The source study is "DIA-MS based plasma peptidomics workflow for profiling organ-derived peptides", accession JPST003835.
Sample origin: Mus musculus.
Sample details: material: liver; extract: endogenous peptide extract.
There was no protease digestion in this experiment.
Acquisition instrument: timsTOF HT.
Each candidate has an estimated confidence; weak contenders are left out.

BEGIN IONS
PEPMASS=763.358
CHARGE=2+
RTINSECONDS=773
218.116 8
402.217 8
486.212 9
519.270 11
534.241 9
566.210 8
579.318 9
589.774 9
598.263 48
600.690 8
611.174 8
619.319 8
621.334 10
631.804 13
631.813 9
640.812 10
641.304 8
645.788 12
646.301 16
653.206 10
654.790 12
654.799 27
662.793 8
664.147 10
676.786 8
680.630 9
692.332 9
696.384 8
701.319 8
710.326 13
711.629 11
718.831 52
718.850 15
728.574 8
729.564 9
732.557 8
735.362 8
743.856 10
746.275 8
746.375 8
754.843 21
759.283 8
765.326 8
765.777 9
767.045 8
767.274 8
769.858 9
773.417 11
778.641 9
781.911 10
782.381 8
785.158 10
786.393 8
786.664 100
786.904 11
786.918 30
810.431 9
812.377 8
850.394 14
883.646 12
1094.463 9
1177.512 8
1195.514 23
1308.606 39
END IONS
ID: PPKGPEEDDETIQA
Posterior probability: 90%
Modified residues: none
Calculated mass: 1524.6944 Da
Intensity explained: 33%
Bond coverage: 6 of 13
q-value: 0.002
From protein: Evolutionarily conserved signaling intermediate in Toll pathway, mitochondrial (Ecsit, Q9QZH6)
Stretches of unproven order: P1-E7, D9-E10
Peak assignments: y2 = 218.116; b11++ = 598.263; b12-H2O++ = 645.788; b12++ = 654.799; b13-NH3++ = 710.326; b13++ = 718.831; b7 = 735.362; precursor-NH3++ = 754.843; b8 = 850.394; b10 = 1094.463; b11-H2O = 1177.512; b11 = 1195.514; b12 = 1308.606